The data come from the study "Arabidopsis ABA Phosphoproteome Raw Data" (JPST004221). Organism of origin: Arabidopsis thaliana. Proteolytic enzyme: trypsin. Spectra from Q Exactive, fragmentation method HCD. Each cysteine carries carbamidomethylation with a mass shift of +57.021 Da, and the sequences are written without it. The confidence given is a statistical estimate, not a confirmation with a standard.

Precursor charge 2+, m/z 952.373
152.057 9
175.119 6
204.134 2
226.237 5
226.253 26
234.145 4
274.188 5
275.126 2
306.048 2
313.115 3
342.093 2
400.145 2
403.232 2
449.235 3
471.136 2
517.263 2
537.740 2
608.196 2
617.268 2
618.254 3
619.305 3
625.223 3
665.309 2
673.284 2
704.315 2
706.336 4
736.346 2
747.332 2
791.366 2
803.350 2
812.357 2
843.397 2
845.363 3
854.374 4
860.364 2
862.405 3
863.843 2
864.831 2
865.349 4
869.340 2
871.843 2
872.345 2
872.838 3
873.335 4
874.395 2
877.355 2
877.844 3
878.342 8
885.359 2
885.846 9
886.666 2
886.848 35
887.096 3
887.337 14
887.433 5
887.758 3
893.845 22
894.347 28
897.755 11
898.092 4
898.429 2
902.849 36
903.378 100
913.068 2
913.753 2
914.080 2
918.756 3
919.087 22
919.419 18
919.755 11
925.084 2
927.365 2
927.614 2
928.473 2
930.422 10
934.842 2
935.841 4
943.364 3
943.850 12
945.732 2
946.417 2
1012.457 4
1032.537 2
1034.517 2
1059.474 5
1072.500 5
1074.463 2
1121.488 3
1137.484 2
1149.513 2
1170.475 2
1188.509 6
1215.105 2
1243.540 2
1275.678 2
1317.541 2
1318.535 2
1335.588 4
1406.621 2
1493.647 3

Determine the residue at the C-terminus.
Arginine, i.e. R.

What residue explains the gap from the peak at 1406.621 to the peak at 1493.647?
Gap of 87.026 observed, consistent with residue mass 87.032 for serine (S).

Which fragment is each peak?
175.119,y1
274.188,y2
403.232,y3
619.305,y5
706.336,y6
843.397,y7
930.422,y8
1059.474,y9
1188.509,y10
1335.588,y11
1406.621,y12
1493.647,y13
747.332,y13++
1318.535,y11-NH3
803.350,y14-NH3++
886.848,y15-NH3++
313.115,b3-H3PO4
400.145,b4-H3PO4
618.254,b6-H3PO4
903.378,p-H3PO4++
943.364,p-H2O++
943.850,p-NH3++

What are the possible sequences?
NS(+79.97)ESAFEESHSSEEVR
How sure: confident

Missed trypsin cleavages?
No.

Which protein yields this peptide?
GBF-interacting protein 1 N-terminal domain-containing protein (Q9LVK1), residues 445 to 460 (shared; other genes: 4).

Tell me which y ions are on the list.
y1, y2, y3, y5, y6, y7, y8, y9, y10, y11, y12 and y13.